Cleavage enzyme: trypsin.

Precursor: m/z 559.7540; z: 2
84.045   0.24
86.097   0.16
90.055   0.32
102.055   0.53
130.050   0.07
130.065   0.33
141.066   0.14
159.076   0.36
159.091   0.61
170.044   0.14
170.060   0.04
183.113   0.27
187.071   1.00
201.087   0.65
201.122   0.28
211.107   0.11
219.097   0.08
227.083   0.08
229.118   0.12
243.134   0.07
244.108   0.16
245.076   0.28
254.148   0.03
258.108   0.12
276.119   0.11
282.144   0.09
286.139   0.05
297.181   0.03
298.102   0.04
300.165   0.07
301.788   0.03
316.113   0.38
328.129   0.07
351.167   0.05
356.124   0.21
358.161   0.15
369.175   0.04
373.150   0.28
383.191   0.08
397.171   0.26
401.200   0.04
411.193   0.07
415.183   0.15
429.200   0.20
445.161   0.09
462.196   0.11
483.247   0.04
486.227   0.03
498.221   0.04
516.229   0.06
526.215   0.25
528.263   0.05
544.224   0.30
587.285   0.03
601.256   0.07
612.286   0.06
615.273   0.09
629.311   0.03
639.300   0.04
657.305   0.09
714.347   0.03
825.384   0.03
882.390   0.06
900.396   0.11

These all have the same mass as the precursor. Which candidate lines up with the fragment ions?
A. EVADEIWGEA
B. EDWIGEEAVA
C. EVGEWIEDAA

Choice A, EVADEIWGEA.

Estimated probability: 0.99
Interpreted peaks: 84.045 Imm-E-H2O; 86.097 Imm-L/I; 90.055 y1; 102.055 a1; 159.076 int. AD-CO; 159.091 Imm-W; 187.071 int. AD; 201.087 y2-H2O; 201.122 a2; 211.107 b2-H2O; 219.097 y2; 229.118 b2; 243.134 int. EI; 244.108 int. WG; 245.076 int. DE; 258.108 y3-H2O; 276.119 y3; 282.144 b3-H2O; 286.139 int. VAD; 298.102 int. ADE-H2O; 316.113 int. ADE; 358.161 int. DEI; 373.150 int. WGE; 397.171 b4-H2O; 415.183 b4; 429.200 int. ADEI; 462.196 y4; 516.229 a5; 526.215 b5-H2O; 544.224 b5; 629.311 a6; 639.300 b6-H2O; 657.305 b6; 825.384 b7-H2O; 882.390 b8-H2O; 900.396 b8